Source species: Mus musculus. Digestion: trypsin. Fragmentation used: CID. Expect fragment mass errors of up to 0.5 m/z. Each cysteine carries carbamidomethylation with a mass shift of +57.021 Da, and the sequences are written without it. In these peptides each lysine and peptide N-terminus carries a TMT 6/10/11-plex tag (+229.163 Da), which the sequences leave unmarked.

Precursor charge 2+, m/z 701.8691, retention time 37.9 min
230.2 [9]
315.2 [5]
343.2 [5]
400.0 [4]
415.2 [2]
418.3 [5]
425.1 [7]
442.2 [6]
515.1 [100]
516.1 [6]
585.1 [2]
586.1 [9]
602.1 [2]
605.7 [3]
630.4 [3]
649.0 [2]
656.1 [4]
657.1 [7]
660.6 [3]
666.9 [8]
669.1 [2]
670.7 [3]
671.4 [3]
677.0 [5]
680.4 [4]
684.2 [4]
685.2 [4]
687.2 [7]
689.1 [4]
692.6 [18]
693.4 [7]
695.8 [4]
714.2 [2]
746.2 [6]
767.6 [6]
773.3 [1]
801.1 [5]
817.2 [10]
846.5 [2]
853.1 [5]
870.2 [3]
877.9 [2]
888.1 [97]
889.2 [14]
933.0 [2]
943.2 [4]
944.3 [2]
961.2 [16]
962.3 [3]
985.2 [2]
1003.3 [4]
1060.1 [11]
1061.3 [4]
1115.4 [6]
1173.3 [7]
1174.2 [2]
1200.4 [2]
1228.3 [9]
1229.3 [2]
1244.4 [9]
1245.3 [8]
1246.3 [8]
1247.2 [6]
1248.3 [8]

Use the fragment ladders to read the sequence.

The precursor at m/z 701.8691, charge 2+, has a neutral mass of 1401.724 Da.

y fragments, read from the C-terminus, starting with one water and one proton (19.018):
y ion 442.2: +423.2 = a gap that this step does not resolve
y ion 602.1: +159.9 = C(+57.02)
y ion 689.1: +87.0 = S
y ion 746.2: +57.1 = G
y ion 817.2: +71.0 = A
y ion 888.1: +70.9 = A
y ion 1003.3: +115.2 = D
y ion 1060.1: +56.8 = G
The gap from the last y ion to the whole peptide (MH+) is 342.6, which corresponds to L/I with the terminal +229.16

Reading the b ions from the N-terminus, with a proton (1.007) as the start:
b2 400.0: +399.0 = a mass that would fit A + V, or G + L/I, after taking off the terminal +229.16
b3 515.1: +115.1 = D
b4 586.1: +71.0 = A
b5 657.1: +71.0 = A
b6 714.2: +57.1 = G
b7 801.1: +86.9 = S
b8 961.2: +160.1 = C(+57.02)
b10 1115.4: +154.2 = a mass that would fit G + P
b11 1228.3: +112.9 = L/I
Gap between the last b ion and the whole peptide (MH+, less water): 156.4 = R

What the steps support is LGDAAGSC[gap 154.2]LR; they leave the rest open. Leu and Ile weigh the same, so both are written L.

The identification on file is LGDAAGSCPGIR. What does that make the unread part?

- PG: calculated 154.074, observed 154.2
The peptide's calculated mass is 1401.724 Da.

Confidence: almost certain, 99%
Peak labels: y4 442.2 | y5 602.1 | y6 689.1 | y7 746.2 | y8 817.2 | y9 888.1 | y10 1003.3 | y11 1060.1 | b2 400.0 | b3 515.1 | b4 586.1 | b5 657.1 | b6 714.2 | b7 801.1 | b8 961.2 | b10 1115.4 | b11 1228.3 | y4-NH3 425.1 | y5-NH3 585.1 | y9-H2O 870.2 | y10-H2O 985.2 | b8-H2O 943.2 | a1 315.2 | a11 1200.4 | prec-H2O++ 692.6 | b3 isotope 516.1 | y9 isotope 889.2 | b8-H2O isotope 944.3 | b8 isotope 962.3 | y11 isotope 1061.3 | b11 isotope 1229.3